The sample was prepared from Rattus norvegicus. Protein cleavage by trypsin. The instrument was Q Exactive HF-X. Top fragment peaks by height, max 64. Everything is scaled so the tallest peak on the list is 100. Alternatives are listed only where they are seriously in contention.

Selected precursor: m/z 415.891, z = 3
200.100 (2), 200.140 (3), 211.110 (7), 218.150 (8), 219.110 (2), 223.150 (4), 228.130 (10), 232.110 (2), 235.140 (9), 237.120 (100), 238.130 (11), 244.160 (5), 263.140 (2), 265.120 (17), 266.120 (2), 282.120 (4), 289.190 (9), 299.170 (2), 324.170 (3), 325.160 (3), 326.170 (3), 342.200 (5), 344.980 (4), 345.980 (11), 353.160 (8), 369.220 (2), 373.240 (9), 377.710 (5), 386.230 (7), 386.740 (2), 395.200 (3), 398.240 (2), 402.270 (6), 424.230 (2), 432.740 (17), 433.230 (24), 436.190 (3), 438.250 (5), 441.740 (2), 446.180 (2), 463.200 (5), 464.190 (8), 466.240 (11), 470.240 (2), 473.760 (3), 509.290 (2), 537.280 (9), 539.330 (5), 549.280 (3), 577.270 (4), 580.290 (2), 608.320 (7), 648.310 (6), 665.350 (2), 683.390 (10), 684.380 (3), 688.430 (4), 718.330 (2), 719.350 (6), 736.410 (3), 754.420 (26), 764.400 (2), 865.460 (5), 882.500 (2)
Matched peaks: 200.14 y2-H2O, 218.15 y2, 237.12 a2, 263.14 internal YV, 265.12 b2, 282.12 internal GSH, 289.19 y3, 299.17 internal VQA, 342.20 y7²⁺, 377.71 y8²⁺, 402.27 y4, 432.74 y9-H2O²⁺, 433.23 y9-NH3²⁺, 441.74 y9²⁺, 470.24 b9-H2O²⁺, 539.33 y5, 683.39 y7, 736.41 y8-H2O, 754.42 y8, 865.46 y9-NH3
Peptide: TYVQAGSHIAAK
Posterior probability: 99%
Monoisotopic mass: 1244.6513 Da; Cleavages seen: 8 of 11; Neutral mass: 1244.651 Da; Specificity: one end was not made by the enzyme; Stretches of unproven order: T1-Y2, G6-S7, A11-K12